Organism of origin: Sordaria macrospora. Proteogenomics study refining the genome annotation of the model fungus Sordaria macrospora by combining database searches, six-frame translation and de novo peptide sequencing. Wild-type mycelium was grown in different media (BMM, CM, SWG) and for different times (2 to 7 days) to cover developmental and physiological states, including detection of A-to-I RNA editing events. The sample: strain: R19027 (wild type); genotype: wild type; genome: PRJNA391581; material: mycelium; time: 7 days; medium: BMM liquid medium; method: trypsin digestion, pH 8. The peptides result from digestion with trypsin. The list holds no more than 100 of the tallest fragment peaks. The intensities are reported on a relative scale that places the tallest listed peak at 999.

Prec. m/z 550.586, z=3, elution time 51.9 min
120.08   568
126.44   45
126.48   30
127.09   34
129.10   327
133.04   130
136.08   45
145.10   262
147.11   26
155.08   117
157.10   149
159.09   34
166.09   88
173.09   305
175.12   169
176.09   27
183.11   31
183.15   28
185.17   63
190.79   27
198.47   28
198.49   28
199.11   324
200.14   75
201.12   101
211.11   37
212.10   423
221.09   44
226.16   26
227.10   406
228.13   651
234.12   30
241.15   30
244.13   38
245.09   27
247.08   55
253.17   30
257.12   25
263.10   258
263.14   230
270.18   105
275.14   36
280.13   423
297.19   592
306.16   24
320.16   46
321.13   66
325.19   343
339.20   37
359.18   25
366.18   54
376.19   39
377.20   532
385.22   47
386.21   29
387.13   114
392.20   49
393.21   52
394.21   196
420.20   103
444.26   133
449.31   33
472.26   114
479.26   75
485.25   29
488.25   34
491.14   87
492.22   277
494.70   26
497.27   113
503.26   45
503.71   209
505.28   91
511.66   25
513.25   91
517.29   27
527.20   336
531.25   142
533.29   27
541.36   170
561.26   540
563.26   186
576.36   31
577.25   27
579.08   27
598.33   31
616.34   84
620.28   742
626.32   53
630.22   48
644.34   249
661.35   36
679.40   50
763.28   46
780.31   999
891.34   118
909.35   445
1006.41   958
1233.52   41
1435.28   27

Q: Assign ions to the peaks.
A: 780.31 = y7; 1006.41 = y9; 620.28 = y6; 228.13 = internal GGI; 120.08 = immonium F; 377.20 = y3; 909.35 = y8; 212.10 = internal PGG; 227.10 = internal PE; 325.19 = internal PGGI; 199.11 = internal PE-CO; 173.09 = b2; 492.22 = y4; 145.10 = a2; 644.34 = b7; 503.71 = y9²⁺; 563.26 = y5; 175.12 = y1; 531.25 = b6; 133.04 = immonium C(cam); 891.34 = y8-H2O; 155.08 = b2-H2O; 387.13 = internal PEC(cam); 513.25 = b6-H2O; 616.34 = a7; 626.32 = b7-H2O; 630.22 = internal PEC(cam)GAD; 763.28 = y7-NH3; 320.16 = b3; 1233.52 = y12; 494.70 = y9-H2O²⁺; 306.16 = y2

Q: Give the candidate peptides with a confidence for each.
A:
* TAFPGGIPEC(cam)GADAMR: 99%

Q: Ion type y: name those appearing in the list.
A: y1, y2, y3, y4, y5, y6, y7, y8, y9 and y12.

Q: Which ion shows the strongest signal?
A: The m/z 780.31 peak is y7, meaning the last 7 residues (CGADAMR), charge 1+.

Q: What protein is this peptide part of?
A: Valine--tRNA ligase, mitochondrial (SMACR_05409, A0A8S8ZMW2), residues 731 to 746.

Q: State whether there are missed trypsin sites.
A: None.